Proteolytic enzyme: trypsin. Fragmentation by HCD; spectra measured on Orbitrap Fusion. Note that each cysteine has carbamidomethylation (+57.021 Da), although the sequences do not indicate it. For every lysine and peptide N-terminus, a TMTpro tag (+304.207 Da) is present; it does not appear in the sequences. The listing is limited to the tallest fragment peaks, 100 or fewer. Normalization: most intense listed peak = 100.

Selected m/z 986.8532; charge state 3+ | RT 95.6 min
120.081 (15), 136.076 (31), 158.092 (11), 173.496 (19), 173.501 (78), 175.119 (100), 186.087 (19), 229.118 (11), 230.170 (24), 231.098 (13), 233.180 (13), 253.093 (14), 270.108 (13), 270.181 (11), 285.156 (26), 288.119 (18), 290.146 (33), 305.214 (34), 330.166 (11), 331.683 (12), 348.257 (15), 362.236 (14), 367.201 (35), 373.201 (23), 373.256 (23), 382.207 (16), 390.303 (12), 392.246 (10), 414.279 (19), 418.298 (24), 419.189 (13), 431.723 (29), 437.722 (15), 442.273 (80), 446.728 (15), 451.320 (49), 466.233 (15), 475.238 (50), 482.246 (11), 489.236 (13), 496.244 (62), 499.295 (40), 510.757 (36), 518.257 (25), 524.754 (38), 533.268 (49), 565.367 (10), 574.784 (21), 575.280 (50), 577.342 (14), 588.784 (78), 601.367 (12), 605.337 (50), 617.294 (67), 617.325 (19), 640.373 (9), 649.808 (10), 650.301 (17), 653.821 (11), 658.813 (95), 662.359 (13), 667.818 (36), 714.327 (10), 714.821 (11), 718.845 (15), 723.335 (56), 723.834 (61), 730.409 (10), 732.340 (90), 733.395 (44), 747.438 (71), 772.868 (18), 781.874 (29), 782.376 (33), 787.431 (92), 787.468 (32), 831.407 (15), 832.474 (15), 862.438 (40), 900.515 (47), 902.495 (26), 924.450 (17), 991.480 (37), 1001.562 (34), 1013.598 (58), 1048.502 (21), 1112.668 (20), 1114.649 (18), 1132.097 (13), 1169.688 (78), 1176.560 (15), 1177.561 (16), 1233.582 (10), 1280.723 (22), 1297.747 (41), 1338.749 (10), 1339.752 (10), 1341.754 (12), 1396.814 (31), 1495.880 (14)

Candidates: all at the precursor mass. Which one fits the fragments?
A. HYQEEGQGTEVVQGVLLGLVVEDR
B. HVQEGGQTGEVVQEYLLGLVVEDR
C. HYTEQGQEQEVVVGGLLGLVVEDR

Candidate A: HYQEEGQGTEVVQGVLLGLVVEDR.

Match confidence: 0.99
Matched peaks:
| m/z | ion |
|---|---|
| 136.08 | immonium Y |
| 158.09 | y1-NH3 |
| 175.12 | y1 |
| 186.09 | int(GQ) |
| 229.12 | int(EV) |
| 231.10 | int(TE) |
| 270.11 | int(GTE-H2O) |
| 270.18 | int(GVL) |
| 285.16 | int(VQG) |
| 288.12 | int(GTE) |
| 290.15 | y2 |
| 305.21 | cleaved tag |
| 330.17 | int(TEV) |
| 367.20 | b3 2+ |
| 414.28 | a1 |
| 419.19 | y3 |
| 431.72 | b4 2+ |
| 442.27 | b1 |
| 496.24 | b5 2+ |
| 518.26 | y4 |
| 524.75 | b6 2+ |
| 577.34 | a2 |
| 588.78 | b7 2+ |
| 605.34 | b2 |
| 617.29 | b8 2+ |
| 617.33 | y5 |
| 640.37 | y12-H2O 2+ |
| 658.81 | b9-H2O 2+ |
| 667.82 | b9 2+ |
| 723.34 | b10-H2O 2+ |
| 723.83 | b10-H2O 2+ 13C |
| 730.41 | y6 |
| 732.34 | b10 2+ |
| 733.40 | b3 |
| 772.87 | b11-H2O 2+ |
| 781.87 | b11 2+ |
| 782.38 | b11 2+ 13C |
| 787.43 | y7 |
| 831.41 | b12 2+ |
| 862.44 | b4 |
| 900.52 | y8 |
| 991.48 | b5 |
| 1013.60 | y9 |
| 1048.50 | b6 |
| 1112.67 | y10 |
| 1169.69 | y11 |
| 1176.56 | b7 |
| 1177.56 | b7 13C |
| 1233.58 | b8 |
| 1280.72 | y12-NH3 |
| 1297.75 | y12 |
| 1396.81 | y13 |
| 1495.88 | y14 |